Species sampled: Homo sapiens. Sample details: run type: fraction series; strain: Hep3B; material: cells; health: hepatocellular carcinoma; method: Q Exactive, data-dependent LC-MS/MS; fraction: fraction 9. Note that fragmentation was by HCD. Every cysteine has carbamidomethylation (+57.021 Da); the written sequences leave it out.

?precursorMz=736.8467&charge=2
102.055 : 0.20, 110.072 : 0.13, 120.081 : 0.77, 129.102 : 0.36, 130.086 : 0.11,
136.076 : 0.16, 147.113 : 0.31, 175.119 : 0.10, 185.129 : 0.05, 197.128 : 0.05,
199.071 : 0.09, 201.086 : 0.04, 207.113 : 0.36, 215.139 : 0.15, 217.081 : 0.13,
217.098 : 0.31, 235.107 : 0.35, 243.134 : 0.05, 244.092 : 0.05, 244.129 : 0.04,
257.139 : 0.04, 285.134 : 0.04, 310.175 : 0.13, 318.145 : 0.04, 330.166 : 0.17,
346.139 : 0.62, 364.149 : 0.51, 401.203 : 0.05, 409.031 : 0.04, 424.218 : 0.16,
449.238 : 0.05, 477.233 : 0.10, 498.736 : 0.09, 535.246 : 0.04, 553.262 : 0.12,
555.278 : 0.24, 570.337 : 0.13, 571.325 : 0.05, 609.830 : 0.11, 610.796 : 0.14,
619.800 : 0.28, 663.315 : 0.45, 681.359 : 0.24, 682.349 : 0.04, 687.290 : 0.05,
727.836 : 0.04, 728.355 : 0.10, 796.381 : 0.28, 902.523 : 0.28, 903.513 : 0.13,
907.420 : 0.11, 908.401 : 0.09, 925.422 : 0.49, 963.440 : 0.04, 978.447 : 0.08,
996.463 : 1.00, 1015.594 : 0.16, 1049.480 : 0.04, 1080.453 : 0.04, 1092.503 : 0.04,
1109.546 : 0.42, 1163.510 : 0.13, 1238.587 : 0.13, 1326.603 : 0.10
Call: FSELAEDKENYK
Reliability: 0.99
Other contenders: none
Intensity explained: 85%; Bond coverage: 11 of 11; Protein match: Heat shock protein HSP 90-beta (HSP90AB1, P08238); Organism: Homo sapiens; Measured neutral mass: 1471.679 Da
Annotation:
mz,ion
996.463,y8
120.081,immonium F
346.139,b3-H2O
364.149,b3
925.422,y7
663.315,y11(2+)
1109.546,y9
129.102,y1-H2O
207.113,a2
235.107,b2
147.113,y1
217.098,b2-H2O
619.800,y10(2+)
796.381,y6
555.278,y9(2+)
681.359,y5
102.055,immonium E
330.166,internal-SEL
136.076,immonium Y
424.218,y3
215.139,internal-EL-CO
610.796,y10-H2O(2+)
310.175,y2
1238.587,y10
1163.510,b10
217.081,internal-SE
553.262,y4
907.420,y7-H2O
130.086,y1-NH3
477.233,b4
498.736,y8(2+)
908.401,y7-NH3
199.071,internal-SE-H2O
978.447,y8-H2O
449.238,a4
243.134,internal-EL
185.129,internal-LA
244.092,internal-EN
401.203,internal-SELA
727.836,prec-H2O(2+)
1049.480,b9
535.246,y4-H2O
244.129,internal-DK
201.086,internal-AE